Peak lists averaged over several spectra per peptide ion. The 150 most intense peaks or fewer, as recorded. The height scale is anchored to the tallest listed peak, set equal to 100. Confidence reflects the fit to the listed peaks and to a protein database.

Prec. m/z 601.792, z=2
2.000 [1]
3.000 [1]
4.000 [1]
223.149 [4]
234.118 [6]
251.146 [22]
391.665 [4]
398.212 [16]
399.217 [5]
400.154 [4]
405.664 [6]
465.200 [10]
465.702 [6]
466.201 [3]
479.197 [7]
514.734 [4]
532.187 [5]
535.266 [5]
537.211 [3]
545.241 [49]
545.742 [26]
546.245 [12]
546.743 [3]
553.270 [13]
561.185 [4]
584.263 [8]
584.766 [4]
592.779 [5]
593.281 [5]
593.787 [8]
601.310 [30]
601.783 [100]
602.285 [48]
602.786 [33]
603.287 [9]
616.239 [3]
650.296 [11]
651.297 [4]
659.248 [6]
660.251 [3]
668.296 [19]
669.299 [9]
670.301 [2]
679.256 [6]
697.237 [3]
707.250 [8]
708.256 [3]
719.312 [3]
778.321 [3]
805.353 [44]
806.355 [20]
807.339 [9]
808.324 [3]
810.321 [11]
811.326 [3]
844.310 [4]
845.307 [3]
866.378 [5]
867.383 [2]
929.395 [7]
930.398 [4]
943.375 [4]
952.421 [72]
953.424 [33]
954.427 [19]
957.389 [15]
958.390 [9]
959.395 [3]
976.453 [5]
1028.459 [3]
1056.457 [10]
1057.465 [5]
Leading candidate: LHFHDC(cam)FVK
Confidence: 99%
Runners-up: none in contention
Modified residues: carbamidomethylation on C6 | Molecular formula: C56H79N15O13S | Theoretical neutral mass: 1201.5702 Da | Residues whose order the peaks leave open: none
Explained peaks: precursor^2 = 601.783; y7 = 952.421; y8^2 = 545.241; precursor^2 M+1 = 602.285; y6 = 805.353; precursor^2 M+2 = 602.786; y7 M+1 = 953.424; y8^2 M+1 = 545.742; b2 = 251.146; y6 M+1 = 806.355; y7 M+2 = 954.427; y5 = 668.296; b3 = 398.212; b7 = 957.389; y4 = 553.270; y8^2 M+2 = 546.245; b5 = 650.296; b6 = 810.321; b8 = 1056.457; precursor^2 M+3 = 603.287; b7 M+1 = 958.390; y5 M+1 = 669.299; precursor-18^2 M+2 = 593.787; a7 = 929.395; b7^2 = 479.197; b6^2 = 405.664; precursor-18^2 M+1 = 593.281; b4 = 535.266; b8 M+1 = 1057.465; precursor-18^2 = 592.779; b3 M+1 = 399.217; int(FHD) = 400.154; b5 M+1 = 651.297; a2 = 223.149; a7 M+1 = 930.398; b7 M+2 = 959.395; y8^2 M+3 = 546.743; b6 M+1 = 811.326; int(HFHD) = 537.211; a8 = 1028.459; y5 M+2 = 670.301

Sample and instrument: Sample species: Zea mays. Method used for fragmentation: CID.